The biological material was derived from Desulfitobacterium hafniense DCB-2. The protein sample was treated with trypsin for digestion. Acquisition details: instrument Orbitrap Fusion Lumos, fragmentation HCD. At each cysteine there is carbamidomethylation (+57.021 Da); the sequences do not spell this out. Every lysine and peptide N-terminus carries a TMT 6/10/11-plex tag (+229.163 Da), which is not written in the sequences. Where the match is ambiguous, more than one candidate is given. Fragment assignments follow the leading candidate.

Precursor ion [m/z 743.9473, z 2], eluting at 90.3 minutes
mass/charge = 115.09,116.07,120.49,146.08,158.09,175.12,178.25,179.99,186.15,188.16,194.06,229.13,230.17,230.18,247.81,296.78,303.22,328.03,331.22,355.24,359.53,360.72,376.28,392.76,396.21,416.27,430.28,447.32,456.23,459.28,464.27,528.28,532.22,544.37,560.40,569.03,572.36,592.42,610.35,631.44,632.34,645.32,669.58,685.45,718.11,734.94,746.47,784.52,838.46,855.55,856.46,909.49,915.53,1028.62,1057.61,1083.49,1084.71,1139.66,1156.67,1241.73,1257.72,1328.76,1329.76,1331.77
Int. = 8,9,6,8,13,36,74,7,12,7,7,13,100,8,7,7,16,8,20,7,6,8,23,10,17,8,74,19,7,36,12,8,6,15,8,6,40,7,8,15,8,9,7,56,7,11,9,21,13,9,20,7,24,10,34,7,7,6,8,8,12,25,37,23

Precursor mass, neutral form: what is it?
1485.880 Da, the result of (m/z minus 1.00728) times 2.

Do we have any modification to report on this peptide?
Nope.

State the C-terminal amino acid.
It is arginine (R).

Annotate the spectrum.
whole tag at 230.17 | y4 at 430.28 | b4 at 685.45 | b3 at 572.36 | y1 at 175.12 | b2 at 459.28 | b8 at 1057.61 | y9 at 915.53 | b5 at 784.52 | b1 at 331.22 | a1 at 303.22 | a3 at 544.37 | y2-NH3 at 229.13 | y1-NH3 at 158.09 | prec-H2O 2+ at 734.94 | y10 at 1028.62 | b6 at 855.55 | y5-NH3 at 528.28 | y6 at 632.34 | y11 at 1156.67 | b10 at 1241.73 | internal-QLL at 355.24

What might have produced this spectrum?
TQLLVASDLAAR
Confidence: very strong

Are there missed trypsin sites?
No site was missed.